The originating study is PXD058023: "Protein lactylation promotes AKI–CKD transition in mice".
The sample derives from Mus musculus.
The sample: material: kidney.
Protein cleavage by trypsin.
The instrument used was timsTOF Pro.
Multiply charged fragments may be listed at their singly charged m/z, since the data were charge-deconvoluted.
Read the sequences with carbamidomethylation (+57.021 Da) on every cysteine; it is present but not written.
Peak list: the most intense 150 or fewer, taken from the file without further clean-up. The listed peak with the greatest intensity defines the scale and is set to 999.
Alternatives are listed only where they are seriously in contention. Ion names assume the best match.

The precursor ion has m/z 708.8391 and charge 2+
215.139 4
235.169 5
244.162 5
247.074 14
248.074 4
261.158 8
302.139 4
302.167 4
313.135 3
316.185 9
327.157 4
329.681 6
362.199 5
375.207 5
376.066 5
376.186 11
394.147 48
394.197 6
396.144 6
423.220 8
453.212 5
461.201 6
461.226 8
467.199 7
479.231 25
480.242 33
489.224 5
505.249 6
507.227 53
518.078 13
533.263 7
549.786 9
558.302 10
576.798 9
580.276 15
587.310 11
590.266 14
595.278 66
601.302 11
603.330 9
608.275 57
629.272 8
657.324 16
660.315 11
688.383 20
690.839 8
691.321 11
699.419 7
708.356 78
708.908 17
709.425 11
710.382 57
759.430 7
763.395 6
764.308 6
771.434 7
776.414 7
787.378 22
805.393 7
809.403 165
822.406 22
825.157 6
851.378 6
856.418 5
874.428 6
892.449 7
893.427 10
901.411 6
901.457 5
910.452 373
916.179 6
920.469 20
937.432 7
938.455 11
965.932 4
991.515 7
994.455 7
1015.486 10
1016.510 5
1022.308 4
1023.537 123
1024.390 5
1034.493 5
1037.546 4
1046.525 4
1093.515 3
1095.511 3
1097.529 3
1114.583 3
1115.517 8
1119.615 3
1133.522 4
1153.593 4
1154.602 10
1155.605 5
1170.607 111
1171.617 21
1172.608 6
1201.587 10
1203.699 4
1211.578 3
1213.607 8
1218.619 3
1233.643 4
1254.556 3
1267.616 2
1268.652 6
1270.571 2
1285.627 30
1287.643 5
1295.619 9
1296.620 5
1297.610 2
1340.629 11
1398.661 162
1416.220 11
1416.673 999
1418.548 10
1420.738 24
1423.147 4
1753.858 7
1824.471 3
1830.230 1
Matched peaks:
423.220: y3
480.242: y4
595.278: y5
809.403: y6
910.452: y7
1023.537: y8
1170.607: y9
1285.627: y10
247.074: b2
394.147: b3
507.227: b4
608.275: b5
822.406: b6
937.432: b7
994.455: b8
1270.571: b10
892.449: y7-H2O
893.427: y7-NH3
576.798: y9-H2O++
1267.616: y10-H2O
590.266: b5-H2O
479.231: a4
580.276: a5
1416.673: p
215.139: internal-LT
261.158: internal-FL
316.185: internal-TK[+86.0368]
376.186: internal-DFL
1171.617: y9 isotope
Putative peptide: MDFLTK[+86.0368]DGFEK (0.90)
Modified residues: hydroxyisobutyrylation on K6; Chemical formula: C64H97N13O21S; Theoretical neutral mass: 1415.6643 Da; Precursor mass error: -0.4 ppm; Explained intensity: 71%; Bonds covered: 9 of 10; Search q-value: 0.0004; Source protein: Thiosulfate sulfurtransferase (Tst, P52196); Protein positions: 214-224; Measured neutral mass: 1415.664 Da; Cleavage: one end was not made by the enzyme; Residues whose order the peaks leave open: F9-E10